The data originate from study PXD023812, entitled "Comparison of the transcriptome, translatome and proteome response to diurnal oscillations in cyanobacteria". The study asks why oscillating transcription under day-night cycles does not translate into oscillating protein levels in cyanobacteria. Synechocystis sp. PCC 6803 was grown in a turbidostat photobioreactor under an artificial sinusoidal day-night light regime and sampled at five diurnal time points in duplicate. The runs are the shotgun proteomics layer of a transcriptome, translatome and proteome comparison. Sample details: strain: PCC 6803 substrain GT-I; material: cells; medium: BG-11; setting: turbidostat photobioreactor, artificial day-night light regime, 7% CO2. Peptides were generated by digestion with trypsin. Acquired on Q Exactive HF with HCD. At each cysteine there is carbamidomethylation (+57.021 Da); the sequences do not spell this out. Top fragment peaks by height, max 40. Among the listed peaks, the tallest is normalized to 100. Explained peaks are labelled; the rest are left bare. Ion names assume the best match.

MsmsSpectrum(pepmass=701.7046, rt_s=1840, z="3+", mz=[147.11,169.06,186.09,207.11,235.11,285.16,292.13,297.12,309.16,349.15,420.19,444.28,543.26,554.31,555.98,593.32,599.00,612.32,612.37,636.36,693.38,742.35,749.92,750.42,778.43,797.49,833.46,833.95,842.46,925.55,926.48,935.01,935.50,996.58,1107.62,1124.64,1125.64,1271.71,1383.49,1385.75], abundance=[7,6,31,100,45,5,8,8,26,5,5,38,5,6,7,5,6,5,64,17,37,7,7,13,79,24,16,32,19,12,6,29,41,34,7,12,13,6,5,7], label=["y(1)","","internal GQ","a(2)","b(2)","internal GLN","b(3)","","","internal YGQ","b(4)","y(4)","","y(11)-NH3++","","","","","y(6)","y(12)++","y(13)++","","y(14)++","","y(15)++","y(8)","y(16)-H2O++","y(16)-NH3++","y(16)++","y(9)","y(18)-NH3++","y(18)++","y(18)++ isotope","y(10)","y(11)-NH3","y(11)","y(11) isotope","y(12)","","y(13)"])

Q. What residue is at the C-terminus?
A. Lysine, written K.

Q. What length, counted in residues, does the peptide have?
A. Peptide length = 20 residues.

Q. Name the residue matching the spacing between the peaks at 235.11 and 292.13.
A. Delta = 57.02; match: glycine (G) (residue mass 57.02).

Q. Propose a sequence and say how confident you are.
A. AYGQQGLNFQAQGKPAPTVK, probability 0.99

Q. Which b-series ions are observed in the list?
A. b2, b3 and b4.